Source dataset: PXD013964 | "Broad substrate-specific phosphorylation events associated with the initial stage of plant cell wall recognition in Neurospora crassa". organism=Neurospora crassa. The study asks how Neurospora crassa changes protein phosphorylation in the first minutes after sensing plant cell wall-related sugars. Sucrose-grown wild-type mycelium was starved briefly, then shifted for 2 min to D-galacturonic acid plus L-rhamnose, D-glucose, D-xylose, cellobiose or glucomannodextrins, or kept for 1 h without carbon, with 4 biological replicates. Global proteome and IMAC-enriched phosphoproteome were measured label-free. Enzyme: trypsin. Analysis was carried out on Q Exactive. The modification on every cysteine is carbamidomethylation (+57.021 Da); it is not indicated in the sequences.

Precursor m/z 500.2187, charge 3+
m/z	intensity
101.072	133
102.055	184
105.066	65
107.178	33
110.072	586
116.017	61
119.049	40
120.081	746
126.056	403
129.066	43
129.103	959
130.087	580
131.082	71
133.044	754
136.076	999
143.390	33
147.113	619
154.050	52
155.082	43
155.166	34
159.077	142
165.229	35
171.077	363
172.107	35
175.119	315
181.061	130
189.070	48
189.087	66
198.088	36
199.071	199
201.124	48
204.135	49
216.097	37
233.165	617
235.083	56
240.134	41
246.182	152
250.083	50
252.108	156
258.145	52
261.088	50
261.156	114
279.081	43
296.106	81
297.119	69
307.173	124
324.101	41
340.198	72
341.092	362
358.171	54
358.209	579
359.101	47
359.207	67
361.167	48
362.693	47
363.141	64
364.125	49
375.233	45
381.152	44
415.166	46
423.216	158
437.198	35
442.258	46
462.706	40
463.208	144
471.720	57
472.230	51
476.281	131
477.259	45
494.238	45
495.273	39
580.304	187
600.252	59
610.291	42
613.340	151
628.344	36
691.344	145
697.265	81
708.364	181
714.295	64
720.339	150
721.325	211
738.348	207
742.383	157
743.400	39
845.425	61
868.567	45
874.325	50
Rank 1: ESCYNHQGNYVK (confidence 90%)
Formula: C63H91N19O22S; Calculated monoisotopic mass: 1497.6307 Da; Intensity explained: 44%; Backbone bonds with an ion: 5 of 11; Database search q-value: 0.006; From protein: Plasma membrane phosphatase required for sodium stress response (NCU08380, V5IR54); Protein positions: 367-378; Organism: Neurospora crassa; Precursor neutral mass: 1497.634 Da; Order not shown by the fragments: E1-N5, G8-Y10
Matched peaks: 101.07 = imm. Q, 102.06 = a1, 110.07 = imm. H, 129.10 = y1-H2O, 130.09 = y1-NH3, 133.04 = imm. C(cam), 136.08 = imm. Y, 147.11 = y1, 189.09 = a2, 199.07 = b2-H2O, 246.18 = y2, 359.10 = b3-H2O, 423.22 = y7^2, 471.72 = y8-NH3^2, 580.30 = y5, 691.34 = y6-NH3, 708.36 = y6, 845.43 = y7